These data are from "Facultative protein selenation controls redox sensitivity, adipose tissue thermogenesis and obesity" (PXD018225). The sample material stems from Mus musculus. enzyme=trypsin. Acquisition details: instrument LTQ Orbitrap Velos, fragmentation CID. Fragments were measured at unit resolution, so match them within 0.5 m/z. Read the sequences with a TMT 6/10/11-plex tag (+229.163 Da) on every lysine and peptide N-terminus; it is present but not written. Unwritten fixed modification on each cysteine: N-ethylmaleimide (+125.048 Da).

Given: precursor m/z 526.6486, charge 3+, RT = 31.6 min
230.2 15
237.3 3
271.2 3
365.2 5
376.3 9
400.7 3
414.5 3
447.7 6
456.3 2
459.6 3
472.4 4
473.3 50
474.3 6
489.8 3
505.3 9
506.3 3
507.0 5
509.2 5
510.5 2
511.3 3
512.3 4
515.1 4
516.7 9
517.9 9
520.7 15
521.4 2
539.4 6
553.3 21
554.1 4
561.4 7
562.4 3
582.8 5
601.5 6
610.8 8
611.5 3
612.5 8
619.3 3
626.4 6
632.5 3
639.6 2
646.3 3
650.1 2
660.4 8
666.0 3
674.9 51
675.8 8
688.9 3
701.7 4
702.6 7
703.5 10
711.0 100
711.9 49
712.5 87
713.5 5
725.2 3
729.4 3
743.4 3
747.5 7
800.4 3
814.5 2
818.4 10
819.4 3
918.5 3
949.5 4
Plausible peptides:
1. PSFVSAMRPK, probability 99%
PTMs: only the fixed ones
Formula: C66[13C]8H122N16[15N]2O17S
Error: +4.7 ppm
Cleavages seen: 9 of 9
Taxon: Mus musculus
Precursor neutral mass: 1576.924 Da
Order taken from the database: none
Annotated peaks:
mz,ion
376.3,y1
456.3,y2-NH3
473.3,y2
474.3,y2 13C
520.7,precursor-H2O 3+
553.3,b8 2+
561.4,b3
562.4,b3 13C
582.8,y8 2+
612.5,y3-NH3
626.4,y9 2+
660.4,b4
729.4,b5-H2O
743.4,y4-NH3
747.5,b5
800.4,b6-H2O
818.4,b6
819.4,b6 13C
918.5,y6
949.5,b7